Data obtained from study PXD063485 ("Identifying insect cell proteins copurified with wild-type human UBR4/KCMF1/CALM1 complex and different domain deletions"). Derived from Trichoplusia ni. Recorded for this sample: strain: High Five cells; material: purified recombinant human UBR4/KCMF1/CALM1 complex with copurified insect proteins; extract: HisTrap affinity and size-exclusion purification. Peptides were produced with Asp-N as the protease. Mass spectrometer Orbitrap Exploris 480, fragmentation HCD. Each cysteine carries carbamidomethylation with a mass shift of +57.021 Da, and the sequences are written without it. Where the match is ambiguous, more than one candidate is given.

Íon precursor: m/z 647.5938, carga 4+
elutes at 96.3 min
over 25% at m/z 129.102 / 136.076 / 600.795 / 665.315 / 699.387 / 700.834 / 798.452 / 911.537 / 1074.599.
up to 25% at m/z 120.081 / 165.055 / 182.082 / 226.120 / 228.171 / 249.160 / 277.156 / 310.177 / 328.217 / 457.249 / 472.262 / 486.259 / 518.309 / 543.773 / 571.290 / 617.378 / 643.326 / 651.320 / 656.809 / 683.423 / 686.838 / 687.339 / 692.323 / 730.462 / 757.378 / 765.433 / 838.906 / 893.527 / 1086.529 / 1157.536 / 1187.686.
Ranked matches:
1. DKGRILCGADNEAIYLVKNFKY - fairly confident
Modified residues: only the fixed ones | Calculated mass: 2586.3264 Da | Precursor error: +7.6 ppm | Explained intensity: 71% | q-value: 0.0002 | Measured neutral mass: 2586.346 Da
Explained peaks: imm(F) at 120.081, imm(Y) at 136.076, y1 at 182.082, b2-H2O at 226.120, internal VK at 228.171, b5-NH3(2+) at 277.156, y2 at 310.177, b4 at 457.249, b9(2+) at 486.259, internal KNFK at 518.309, b10(2+) at 543.773, y4 at 571.290, b11(2+) at 600.795, b12-NH3(2+) at 656.809, b12(2+) at 665.315, b6 at 683.423, b13-NH3(2+) at 692.323, y5 at 699.387, b13(2+) at 700.834, b14(2+) at 757.378, y6 at 798.452, b15(2+) at 838.906, y7 at 911.537, y8 at 1074.599, b10 at 1086.529, y9 at 1187.686